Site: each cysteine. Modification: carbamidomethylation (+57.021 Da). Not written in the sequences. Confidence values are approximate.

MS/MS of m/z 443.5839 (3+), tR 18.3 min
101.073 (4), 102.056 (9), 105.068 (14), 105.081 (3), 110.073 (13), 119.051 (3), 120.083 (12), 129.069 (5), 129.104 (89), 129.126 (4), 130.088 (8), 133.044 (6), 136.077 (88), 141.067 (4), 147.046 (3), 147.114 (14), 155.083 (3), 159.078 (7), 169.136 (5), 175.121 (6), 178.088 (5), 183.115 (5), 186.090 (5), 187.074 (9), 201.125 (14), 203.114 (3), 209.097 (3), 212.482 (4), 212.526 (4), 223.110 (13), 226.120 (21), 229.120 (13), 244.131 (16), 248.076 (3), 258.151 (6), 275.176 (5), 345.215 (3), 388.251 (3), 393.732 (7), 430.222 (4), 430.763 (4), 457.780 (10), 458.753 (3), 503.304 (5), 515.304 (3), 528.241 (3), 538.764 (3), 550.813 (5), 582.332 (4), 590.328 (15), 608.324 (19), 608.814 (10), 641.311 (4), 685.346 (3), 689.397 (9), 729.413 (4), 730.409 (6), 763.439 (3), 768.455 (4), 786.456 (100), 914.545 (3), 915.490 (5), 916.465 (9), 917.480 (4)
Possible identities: {"IDADKPVSSQLR": "99%"}
PTMs: none | Chemical formula: C56H97N17O20 | Theoretical neutral mass: 1327.7096 Da | Precursor mass error: +15.2 ppm | Backbone bonds with an ion: 8 of 11 | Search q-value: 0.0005 | From protein: Cytoplasmic dynein 1 heavy chain 1 (DYNC1H1, Q14204) | Location: 125-136 | Organism: Homo sapiens | Measured neutral mass: 1327.730 Da | Residues whose order the peaks leave open: A3-D4, S9-L11
Explained peaks: imm(Q) = 101.073 | y1 = 175.121 | a2 = 201.125 | b2 = 229.120 | y7++ = 393.732 | y8++ = 457.780 | y4 = 503.304 | y10++ = 550.813 | y5 = 590.328 | y11++ = 608.324 | y6 = 689.397 | y7-H2O = 768.455 | y7 = 786.456 | y8 = 914.545

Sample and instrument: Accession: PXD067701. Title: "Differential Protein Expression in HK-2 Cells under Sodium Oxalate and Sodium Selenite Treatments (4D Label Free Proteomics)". The biological material was derived from Homo sapiens. Sample conditions: strain: HK-2; material: cells. For digestion, trypsin was used. Fragmentation was carried out by HCD, with Q Exactive as the instrument.